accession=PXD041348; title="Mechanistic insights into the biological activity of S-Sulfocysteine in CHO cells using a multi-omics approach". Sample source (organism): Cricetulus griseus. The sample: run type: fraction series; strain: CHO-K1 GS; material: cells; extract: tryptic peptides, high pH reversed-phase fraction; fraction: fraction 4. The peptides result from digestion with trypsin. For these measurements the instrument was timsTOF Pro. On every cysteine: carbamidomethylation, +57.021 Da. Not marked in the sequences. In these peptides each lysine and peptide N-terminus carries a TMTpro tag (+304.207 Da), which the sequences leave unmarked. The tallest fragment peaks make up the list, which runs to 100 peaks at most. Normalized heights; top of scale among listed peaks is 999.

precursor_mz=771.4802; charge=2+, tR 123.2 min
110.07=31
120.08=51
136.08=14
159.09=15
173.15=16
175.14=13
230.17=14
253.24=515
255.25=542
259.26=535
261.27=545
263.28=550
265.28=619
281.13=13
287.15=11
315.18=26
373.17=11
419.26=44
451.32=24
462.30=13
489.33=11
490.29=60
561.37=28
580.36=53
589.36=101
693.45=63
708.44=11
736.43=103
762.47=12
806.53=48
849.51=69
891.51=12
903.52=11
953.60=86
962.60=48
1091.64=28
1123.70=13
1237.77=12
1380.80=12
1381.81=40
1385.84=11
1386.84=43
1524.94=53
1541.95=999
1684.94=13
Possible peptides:
#1 NAVFLLEK (99%)
Modifications: only the fixed ones; Precursor error: -1.0 ppm; Cleavages seen: 7 of 7; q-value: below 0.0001; Order not fixed by the main ion series: none
Peak identities: b1 419.26; y1 451.32; a2 462.30; b2 490.29; a3 561.37; y2 580.36; b3 589.36; y3 693.45; a4 708.44; b4 736.43; precursor-H2O 2+ 762.47; y4 806.53; b5 849.51; y5 953.60; b6 962.60; b7 1091.64; y7 1123.70; precursor 1541.95